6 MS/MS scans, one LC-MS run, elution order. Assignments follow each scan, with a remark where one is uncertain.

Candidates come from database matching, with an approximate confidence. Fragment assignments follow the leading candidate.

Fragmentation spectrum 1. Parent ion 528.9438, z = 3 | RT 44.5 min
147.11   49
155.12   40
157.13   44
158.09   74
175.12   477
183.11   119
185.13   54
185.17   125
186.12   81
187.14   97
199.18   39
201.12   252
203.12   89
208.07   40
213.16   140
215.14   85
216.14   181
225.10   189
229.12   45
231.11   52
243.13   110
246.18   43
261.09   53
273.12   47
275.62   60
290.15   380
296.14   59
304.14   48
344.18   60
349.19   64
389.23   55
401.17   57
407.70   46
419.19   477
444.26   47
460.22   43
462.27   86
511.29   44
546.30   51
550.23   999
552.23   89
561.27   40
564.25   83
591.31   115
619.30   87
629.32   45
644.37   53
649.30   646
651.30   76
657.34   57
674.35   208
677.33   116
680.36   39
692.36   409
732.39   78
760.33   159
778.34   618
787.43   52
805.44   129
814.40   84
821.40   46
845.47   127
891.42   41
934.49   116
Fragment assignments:
175.12	y1 +R
564.25	y4 +C(cam)QT
677.33	y5 +L
814.40	y6 +H
407.70	y6^2
680.36	y11^2
225.10	b2 +SH
296.14	b3 +A
657.34	b6 +IFT
158.09	y1-NH3
Peptide call: SHAIFTIHLC(cam)QTR at M+1
Est. probability: 70%
Close rivals: another sequence or form [30%]

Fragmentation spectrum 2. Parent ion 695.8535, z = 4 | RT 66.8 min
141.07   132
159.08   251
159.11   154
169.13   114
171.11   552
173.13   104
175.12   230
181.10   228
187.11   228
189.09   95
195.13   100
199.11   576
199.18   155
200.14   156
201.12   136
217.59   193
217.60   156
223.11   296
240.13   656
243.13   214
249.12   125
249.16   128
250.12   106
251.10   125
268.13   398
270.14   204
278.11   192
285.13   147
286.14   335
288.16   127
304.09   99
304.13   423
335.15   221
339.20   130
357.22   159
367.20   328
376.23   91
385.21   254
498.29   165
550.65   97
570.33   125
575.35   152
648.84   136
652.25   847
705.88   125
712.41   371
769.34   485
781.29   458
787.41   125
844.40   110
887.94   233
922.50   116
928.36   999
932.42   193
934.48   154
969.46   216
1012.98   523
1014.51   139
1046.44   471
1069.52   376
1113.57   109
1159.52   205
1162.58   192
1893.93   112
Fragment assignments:
175.12	y1 +R
575.35	y5
712.41	y6 +H
648.84	y11^2
887.94	y15^2
969.46	y16^2 +Y
1012.98	y17^2 +S
1069.52	y18^2 +L
1162.58	y20^2 +SV
159.08	b2 +GT
141.07	b2-H2O
240.13	b3-H2O
268.13	int(PTS-H2O)
270.14	int(TSV-H2O)
286.14	int(PTS)
288.16	int(TSV)
385.21	int(VPTS)
498.29	int(PTSVL)
Peptide call: GTVPTSVLSYSDYISRPEDHTSVIR at M+1
Est. probability: 90%
Explained intensity: 32%

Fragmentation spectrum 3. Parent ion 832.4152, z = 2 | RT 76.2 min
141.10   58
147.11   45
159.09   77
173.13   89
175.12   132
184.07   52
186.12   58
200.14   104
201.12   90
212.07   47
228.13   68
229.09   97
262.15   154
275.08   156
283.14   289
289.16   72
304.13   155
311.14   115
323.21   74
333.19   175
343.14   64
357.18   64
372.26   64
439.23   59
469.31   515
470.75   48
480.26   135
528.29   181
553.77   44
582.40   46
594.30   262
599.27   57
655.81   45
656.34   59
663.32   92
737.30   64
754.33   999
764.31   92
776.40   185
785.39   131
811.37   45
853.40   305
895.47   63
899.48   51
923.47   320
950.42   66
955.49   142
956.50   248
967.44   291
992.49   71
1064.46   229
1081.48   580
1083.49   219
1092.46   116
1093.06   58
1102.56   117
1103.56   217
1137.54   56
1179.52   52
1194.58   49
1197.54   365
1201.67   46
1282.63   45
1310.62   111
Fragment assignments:
175.12	y1 +R
289.16	y3 +GG
528.29	y6 +PAA
656.34	y7 +Q
785.39	y8 +E
955.49	y10 +GL
1102.56	y11 +F
201.12	b2 +SL
357.18	b4-H2O
173.13	a2
159.09	imm W
956.50	y10+i
1103.56	y11+i
Peptide call: SLSSWFGLEQPAAGGR at M+1
Est. probability: 90%
Explained intensity: 18%

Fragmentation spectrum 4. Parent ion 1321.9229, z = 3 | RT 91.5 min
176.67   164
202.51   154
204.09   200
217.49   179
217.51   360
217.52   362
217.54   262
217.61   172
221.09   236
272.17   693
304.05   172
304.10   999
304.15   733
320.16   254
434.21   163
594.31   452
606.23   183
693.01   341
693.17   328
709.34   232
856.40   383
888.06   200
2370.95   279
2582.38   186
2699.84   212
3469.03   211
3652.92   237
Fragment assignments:
272.17	y2 +PR
594.31	y5 +ANH
709.34	y6 +D
856.40	y7 +F
221.09	b2 +YG
320.16	b3 +V
Peptide call: YGVLDTNIENMELTPLEQDDEEDDNTLFDANHPR at M+1
Est. probability: 60%
Close rivals: another sequence or form [40%]

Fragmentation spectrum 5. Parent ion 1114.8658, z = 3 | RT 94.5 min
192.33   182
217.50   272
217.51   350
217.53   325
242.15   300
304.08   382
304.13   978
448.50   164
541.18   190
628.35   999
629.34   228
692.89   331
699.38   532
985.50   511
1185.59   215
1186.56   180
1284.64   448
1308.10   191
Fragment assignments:
628.35	y6
699.38	y7 +A
985.50	y10 +GTQ
1185.59	y12 +EA
1284.64	y13 +V
541.18	b6-H2O
242.15	int(LQ)
Peptide call: EAGGDEIDWGDDATALQITVVEAGTQAPEGVAR at M+1
Est. probability: 60%
Close rivals: another sequence or form [40%]

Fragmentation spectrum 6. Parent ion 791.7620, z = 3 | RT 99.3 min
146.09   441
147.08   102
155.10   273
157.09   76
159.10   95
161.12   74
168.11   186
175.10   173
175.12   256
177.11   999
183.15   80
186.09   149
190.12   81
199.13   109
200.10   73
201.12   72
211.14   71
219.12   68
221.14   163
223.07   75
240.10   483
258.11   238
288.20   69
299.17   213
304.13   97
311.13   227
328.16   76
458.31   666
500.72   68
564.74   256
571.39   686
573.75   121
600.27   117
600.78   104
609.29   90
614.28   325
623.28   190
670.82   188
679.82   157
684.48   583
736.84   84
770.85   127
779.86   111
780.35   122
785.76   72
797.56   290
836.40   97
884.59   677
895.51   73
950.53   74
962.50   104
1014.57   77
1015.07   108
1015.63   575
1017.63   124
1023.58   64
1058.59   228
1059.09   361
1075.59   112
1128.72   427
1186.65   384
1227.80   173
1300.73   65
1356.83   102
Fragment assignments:
175.12	y1 +R
288.20	y2 +L
458.31	y4 +GL
571.39	y5 +L
684.48	y6 +I
797.56	y7 +L
884.59	y8 +S
1015.63	y9 +M
1128.72	y10 +L
1356.83	y12 +EV
1058.59	y18^2
258.11	b2 +EQ
573.75	b9^2
623.28	b10^2 +V
679.82	b11^2 +L
950.53	y16-NH3^2
240.10	b2-H2O
311.13	b3-H2O
564.74	b9-H2O^2
614.28	b10-H2O^2
670.82	b11-H2O^2
779.86	b13-H2O^2
780.35	b13-NH3^2
836.40	b14-H2O^2
785.76	precursor-H2O^3
200.10	int(QA)
201.12	int(SL)
328.16	int(QAQ)
1059.09	y18^2+i
Peptide call: EQAQQTH(cam)HEVLMSLILGLLR
Est. probability: 35%
Close rivals: EQAQQTHH(cam)EVLMSLILGLLR [35%]; another sequence or form [30%]

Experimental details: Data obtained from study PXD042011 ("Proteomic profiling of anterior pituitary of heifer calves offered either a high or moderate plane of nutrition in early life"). Taxon: Bos taurus. Recorded for this sample: material: anterior pituitary; treatment: high plane of nutrition; time: 21 weeks of age. Protein cleavage by trypsin. Acquisition: HCD on Q Exactive HF.